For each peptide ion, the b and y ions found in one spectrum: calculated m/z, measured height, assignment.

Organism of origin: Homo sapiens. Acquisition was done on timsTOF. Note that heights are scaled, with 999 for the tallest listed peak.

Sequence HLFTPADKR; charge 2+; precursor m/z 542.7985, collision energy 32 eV
834.447 = 999 = y7
586.331 = 974 = y5
947.531 = 845 = y8
251.150 = 425 = b2
499.266 = 362 = b4
303.214 = 354 = y2
596.319 = 316 = b5
398.219 = 296 = b3
687.378 = 262 = y6
782.383 = 112 = b7

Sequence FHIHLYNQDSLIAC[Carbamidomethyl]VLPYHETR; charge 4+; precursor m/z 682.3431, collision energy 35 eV
802.384 = 999 = y6
679.848 = 568 = y11++
401.696 = 548 = y6++
535.278 = 450 = b4
811.425 = 446 = b6
925.468 = 416 = b7
463.238 = 382 = b7++
648.362 = 343 = b5
276.167 = 328 = y2
623.306 = 328 = y10++
587.787 = 318 = y9++
856.914 = 318 = b14++
584.780 = 304 = b9++
398.219 = 299 = b3
285.135 = 279 = b2
1053.526 = 269 = b8
1174.567 = 264 = y9
684.838 = 250 = b11++
542.268 = 245 = y4
1011.517 = 235 = b17++
628.296 = 181 = b10++
1014.537 = 181 = y8
915.468 = 176 = y7
705.331 = 166 = y5
1168.553 = 49 = b9
837.419 = 44 = y14++

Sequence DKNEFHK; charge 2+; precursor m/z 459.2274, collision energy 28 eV
674.326 = 999 = y5
431.240 = 667 = y3
771.342 = 494 = b6
284.172 = 374 = y2
560.283 = 320 = y4
634.283 = 305 = b5
487.215 = 301 = b4
358.172 = 220 = b3
802.421 = 139 = y6

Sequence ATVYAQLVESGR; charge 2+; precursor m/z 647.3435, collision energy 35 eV
547.283 = 999 = y5
660.367 = 724 = y6
319.172 = 458 = y3
1022.527 = 433 = y9
859.463 = 346 = y8
788.426 = 304 = y7
634.320 = 241 = b6
1062.547 = 241 = b10
1121.595 = 237 = y10
435.224 = 171 = b4
448.215 = 162 = y4
747.404 = 125 = b7
506.261 = 92 = b5

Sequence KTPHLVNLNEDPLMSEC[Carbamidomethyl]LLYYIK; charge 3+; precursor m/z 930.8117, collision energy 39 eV
765.391 = 999 = y12++
631.330 = 966 = b11++
1322.661 = 910 = b22++
1058.010 = 810 = y17++
573.817 = 788 = b10++
577.346 = 733 = b5
1188.597 = 710 = y9
1319.637 = 688 = y10
586.324 = 611 = y4
676.414 = 555 = b6
972.522 = 233 = y7
423.260 = 222 = y3

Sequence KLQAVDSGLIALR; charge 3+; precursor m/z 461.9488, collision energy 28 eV
472.324 = 999 = y4
359.240 = 507 = y3
540.350 = 346 = b5
441.282 = 307 = b4
844.489 = 273 = y8
799.431 = 258 = b8
585.408 = 253 = y5
729.462 = 244 = y7
642.430 = 205 = y6
655.377 = 156 = b6
943.557 = 156 = y9
912.515 = 132 = b9

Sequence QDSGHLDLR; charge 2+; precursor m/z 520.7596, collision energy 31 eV
710.394 = 999 = y6
403.230 = 975 = y3
288.203 = 855 = y2
516.314 = 855 = y4
753.316 = 795 = b7
525.205 = 650 = b5
797.426 = 614 = y7
912.453 = 578 = y8
638.289 = 541 = b6
653.373 = 241 = y5

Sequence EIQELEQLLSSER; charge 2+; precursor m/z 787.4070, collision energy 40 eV
591.310 = 999 = y5
704.394 = 620 = y6
1074.579 = 601 = y9
304.162 = 583 = y2
391.194 = 583 = y3
832.452 = 555 = y7
371.193 = 541 = b3
500.235 = 421 = b4
961.495 = 375 = y8
478.226 = 324 = y4
1331.680 = 236 = y11
870.420 = 231 = b7
1203.622 = 185 = y10
983.504 = 171 = b8
613.319 = 55 = b5

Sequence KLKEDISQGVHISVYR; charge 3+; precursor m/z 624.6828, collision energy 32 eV
751.884 = 999 = y13++
524.283 = 966 = y4
872.473 = 653 = y15++
387.716 = 575 = y6++
815.931 = 516 = y14++
873.494 = 457 = y7
629.849 = 444 = y11++
637.367 = 353 = y5
687.362 = 333 = y12++
727.435 = 333 = b6
774.426 = 261 = y6
999.547 = 65 = b9